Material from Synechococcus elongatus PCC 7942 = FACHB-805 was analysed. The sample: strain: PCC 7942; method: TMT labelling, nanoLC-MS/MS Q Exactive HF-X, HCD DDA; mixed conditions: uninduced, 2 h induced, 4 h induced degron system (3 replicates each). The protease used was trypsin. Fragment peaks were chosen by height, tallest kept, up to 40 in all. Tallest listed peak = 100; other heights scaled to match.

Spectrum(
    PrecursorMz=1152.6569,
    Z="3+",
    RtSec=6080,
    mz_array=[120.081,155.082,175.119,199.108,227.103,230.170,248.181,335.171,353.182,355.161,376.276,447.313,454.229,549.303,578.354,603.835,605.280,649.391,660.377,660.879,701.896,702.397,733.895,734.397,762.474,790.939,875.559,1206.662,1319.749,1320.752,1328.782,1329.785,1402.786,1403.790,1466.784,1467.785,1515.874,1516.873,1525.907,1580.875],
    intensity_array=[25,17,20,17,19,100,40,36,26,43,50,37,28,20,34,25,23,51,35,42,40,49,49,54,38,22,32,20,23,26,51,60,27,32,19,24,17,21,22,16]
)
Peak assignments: {"y1": 376.276, "y2": 447.313, "y3": 578.354, "y4": 649.391, "y5": 762.474, "y6": 875.559, "y10": 1328.782, "b3": 605.280, "b6": 1206.662, "b6++": 603.835, "b7": 1319.749, "b7++": 660.377, "b8": 1466.784, "b8++": 733.895, "b8-CH4SO": 1402.786, "b9-CH4SO": 1515.874, "internal-PGPT": 353.182, "internal-PEQ": 355.161, "internal-VPEQ": 454.229, "internal-PGPTPV": 549.303, "tag ion": 230.170, "b7++ isotope": 660.879, "b8++ isotope": 734.397, "b7 isotope": 1320.752, "y10 isotope": 1329.785, "b8-CH4SO isotope": 1403.790, "b8 isotope": 1467.785, "b9-CH4SO isotope": 1516.873}
Sequences that fit:
1. (+229.16)-MEDK(+229.16)LMLM(+15.99)IPGPTPVPEQVLLAMAK(+229.16) [0.90]
Chemical formula: C147[13C]12H270N31[15N]3O41S4
Calculated monoisotopic mass: 3454.9284 Da
Mass error: +5.9 ppm
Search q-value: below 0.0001
Source protein: Serine--glyoxylate transaminase (Synpcc7942_0191, Q31RU6)
Position in protein: 1-25
Species: Synechococcus elongatus
Observed mass: 3454.949 Da
Stretches of unproven order: M1-D3, K4-M6, I9-V15, P16-V19